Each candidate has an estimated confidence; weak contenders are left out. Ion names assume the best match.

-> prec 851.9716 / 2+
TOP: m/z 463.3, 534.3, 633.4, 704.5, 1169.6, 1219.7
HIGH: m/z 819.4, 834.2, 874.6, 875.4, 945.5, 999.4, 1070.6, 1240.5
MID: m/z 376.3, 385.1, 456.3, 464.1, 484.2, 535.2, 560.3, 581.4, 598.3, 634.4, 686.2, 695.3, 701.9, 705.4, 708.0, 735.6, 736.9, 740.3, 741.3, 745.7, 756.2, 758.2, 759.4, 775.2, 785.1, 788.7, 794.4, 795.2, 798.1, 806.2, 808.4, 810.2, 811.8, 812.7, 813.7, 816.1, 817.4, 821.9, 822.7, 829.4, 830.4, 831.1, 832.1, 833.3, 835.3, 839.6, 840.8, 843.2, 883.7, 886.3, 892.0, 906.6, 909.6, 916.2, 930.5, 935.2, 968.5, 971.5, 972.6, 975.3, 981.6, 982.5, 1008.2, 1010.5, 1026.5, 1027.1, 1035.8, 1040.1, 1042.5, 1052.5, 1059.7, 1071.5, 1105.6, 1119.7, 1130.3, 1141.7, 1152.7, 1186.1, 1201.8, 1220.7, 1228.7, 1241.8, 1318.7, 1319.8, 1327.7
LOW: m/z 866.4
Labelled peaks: 376.3 [y(1) +K[+229.1629]]; 463.3 [y(2) +S]; 534.3 [y(3) +A]; 633.4 [y(4) +V]; 704.5 [y(5) +A]; 817.4 [y(6) +I]; 874.6 [y(7) +G]; 945.5 [y(8) +A]; 1105.6 [y(9) +C[+57.0215]]; 1219.7 [y(10) +N]; 1318.7 [y(11) +V]; 695.3 [y(12) 2+ +A]; 385.1 [b(4)]; 484.2 [b(5) +V]; 598.3 [b(6) +N]; 829.4 [b(8) +C[+57.0215]A]; 886.3 [b(9) +G]; 999.4 [b(10) +I]; 1070.6 [b(11) +A]; 1169.6 [b(12) +V]; 1240.5 [b(13) +A]; 1327.7 [b(14) +S]; 581.4 [b(6)-NH3]; 740.3 [b(7)-H2O]; 982.5 [b(10)-NH3]; 1052.5 [b(11)-H2O]; 1152.7 [b(12)-NH3]; 456.3 [a(5)]; 971.5 [a(10)]; 843.2 [p-H2O 2+]; 535.2 [y(3) iso1]; 634.4 [y(4) iso1]; 705.4 [y(5) iso1]; 875.4 [y(7) iso1]; 1071.5 [b(11) iso1]; 1220.7 [y(10) iso1]; 1319.8 [y(11) iso1]
Best match: VDVAVNC[+57.0215]AGIAVASK[+229.1629]
Probability correct: 99%
Precursor mass error: +0.0 ppm
Intensity explained: 60%
Bond coverage: 12 of 14
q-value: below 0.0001
Precursor neutral mass: 1701.929 Da
Order taken from the database: V1-V3

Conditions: Species sampled: Homo sapiens. Live SH-SY5Y cells treated with probe (5 µM) ± competitor (25 µM) 30 min; lysis, CuAAC click to biotin-azide, MeOH/CHCl3 precipitation, reduction/alkylation, streptavidin enrichment, on-bead trypsin digestion, TMT labelling, fractionation; Orbitrap Fusion Lumos. Sample details: strain: SH-SY5Y; material: cell lysate; extract: streptavidin enrichment of probe-labelled proteins. Proteins were digested with trypsin. Note that the data were acquired on Orbitrap Fusion Lumos with CID fragmentation. Expect fragment mass errors of up to 0.5 m/z.